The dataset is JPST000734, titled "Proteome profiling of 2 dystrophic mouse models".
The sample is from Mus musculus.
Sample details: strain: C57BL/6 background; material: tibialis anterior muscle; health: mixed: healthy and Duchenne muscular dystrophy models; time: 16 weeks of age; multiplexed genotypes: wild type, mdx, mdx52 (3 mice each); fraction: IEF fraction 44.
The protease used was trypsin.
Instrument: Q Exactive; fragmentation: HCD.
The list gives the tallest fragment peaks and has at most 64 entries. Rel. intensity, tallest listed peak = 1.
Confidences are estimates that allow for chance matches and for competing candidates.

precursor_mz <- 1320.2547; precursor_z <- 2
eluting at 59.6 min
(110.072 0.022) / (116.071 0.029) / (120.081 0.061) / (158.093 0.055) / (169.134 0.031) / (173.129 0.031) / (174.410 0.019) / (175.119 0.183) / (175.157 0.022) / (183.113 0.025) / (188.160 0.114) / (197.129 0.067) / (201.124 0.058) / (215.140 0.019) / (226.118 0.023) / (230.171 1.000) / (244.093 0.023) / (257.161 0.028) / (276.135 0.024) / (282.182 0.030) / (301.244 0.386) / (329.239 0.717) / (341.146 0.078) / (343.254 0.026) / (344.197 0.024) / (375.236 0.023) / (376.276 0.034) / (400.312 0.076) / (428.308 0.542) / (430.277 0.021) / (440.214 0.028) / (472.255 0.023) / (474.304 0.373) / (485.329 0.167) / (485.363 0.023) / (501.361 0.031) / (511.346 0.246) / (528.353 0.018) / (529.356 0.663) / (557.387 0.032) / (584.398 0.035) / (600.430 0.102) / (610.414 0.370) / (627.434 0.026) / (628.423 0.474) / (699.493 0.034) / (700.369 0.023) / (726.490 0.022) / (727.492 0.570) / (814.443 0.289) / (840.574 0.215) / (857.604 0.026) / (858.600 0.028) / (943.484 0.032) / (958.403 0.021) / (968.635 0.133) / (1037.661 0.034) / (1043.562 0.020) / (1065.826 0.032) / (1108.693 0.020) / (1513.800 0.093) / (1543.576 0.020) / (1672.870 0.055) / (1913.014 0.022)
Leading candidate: [TMT6plex]-VVTVVLQSAPVFQVEPQDVTVR
Match probability: 0.99
Alternatives: none
Theoretical neutral mass: 2638.4897 Da | Mass error: +2.0 ppm | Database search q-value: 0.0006 | Species: Mus musculus | Precursor neutral mass: 2638.495 Da | Residues the ladder does not order: S8-A9, P10-V14, P16-D18, T20-V21
Fragment matches: 120.081 -> immonium F, 158.093 -> y1-NH3, 169.134 -> int PV-CO, 173.129 -> int VT-CO, 175.119 -> y1, 183.113 -> int VT-H2O, 197.129 -> int PV, 201.124 -> int VT, 226.118 -> int PQ, 230.171 -> cleaved tag, 244.093 -> int QD, 257.161 -> y2-NH3, 276.135 -> int FQ, 301.244 -> a1, 329.239 -> b1, 341.146 -> int PQD, 344.197 -> int PVF, 375.236 -> y3, 400.312 -> a2, 428.308 -> b2, 440.214 -> int PQDV, 472.255 -> int PVFQ, 474.304 -> y4, 501.361 -> a3, 511.346 -> b3-H2O, 529.356 -> b3, 600.430 -> a4, 610.414 -> b4-H2O, 628.423 -> b4, 699.493 -> a5, 700.369 -> y6-NH3, 727.492 -> b5, 814.443 -> y7, 840.574 -> b6, 943.484 -> y8, 968.635 -> b7, 1037.661 -> b8-H2O, 1108.693 -> b9-H2O, 1513.800 -> y13, 1913.014 -> y17